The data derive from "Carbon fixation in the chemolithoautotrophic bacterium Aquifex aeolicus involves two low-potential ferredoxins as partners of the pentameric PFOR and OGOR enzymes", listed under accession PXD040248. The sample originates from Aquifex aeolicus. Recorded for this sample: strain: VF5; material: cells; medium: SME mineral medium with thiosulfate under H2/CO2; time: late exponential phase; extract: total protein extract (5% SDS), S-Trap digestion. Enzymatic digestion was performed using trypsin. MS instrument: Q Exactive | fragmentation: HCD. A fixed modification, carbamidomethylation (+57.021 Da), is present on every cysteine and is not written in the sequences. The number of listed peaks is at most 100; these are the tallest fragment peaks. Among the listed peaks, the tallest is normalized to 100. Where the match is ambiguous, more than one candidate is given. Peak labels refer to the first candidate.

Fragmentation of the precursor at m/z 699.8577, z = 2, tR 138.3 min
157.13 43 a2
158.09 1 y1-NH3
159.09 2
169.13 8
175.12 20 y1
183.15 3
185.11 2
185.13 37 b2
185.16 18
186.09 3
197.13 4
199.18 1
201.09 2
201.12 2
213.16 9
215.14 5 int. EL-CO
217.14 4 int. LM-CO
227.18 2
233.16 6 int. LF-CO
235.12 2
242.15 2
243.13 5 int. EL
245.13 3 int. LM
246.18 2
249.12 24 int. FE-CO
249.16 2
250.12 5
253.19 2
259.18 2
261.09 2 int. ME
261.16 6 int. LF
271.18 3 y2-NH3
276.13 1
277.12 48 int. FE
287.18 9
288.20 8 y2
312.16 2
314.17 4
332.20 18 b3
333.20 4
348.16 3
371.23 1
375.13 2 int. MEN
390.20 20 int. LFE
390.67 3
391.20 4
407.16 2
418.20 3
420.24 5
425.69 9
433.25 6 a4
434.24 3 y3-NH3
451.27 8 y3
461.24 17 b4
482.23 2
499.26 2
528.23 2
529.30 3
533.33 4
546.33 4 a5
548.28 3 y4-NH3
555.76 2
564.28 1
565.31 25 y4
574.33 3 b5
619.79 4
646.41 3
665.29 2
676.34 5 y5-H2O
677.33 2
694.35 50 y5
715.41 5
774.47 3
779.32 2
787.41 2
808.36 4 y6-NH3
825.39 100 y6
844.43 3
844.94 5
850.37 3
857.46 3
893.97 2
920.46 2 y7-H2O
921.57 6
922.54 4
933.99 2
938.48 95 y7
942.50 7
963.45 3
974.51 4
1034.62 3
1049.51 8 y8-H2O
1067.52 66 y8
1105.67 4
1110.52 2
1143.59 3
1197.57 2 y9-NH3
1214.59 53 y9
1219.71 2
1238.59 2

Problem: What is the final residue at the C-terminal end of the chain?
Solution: R = arginine.

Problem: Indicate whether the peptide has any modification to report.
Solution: The answer is no.

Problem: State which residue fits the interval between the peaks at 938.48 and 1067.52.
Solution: The gap is 129.04, which matches glutamate (E), residue mass 129.04.

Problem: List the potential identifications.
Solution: ALFELMENYIR [high, 99%]

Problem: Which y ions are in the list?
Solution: y1, y2, y3, y4, y5, y6, y7, y8 and y9.

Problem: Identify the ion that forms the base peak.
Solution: The m/z 825.39 peak is y6, meaning the last 6 residues (MENYIR), charge 1+.

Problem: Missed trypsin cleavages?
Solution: It has none.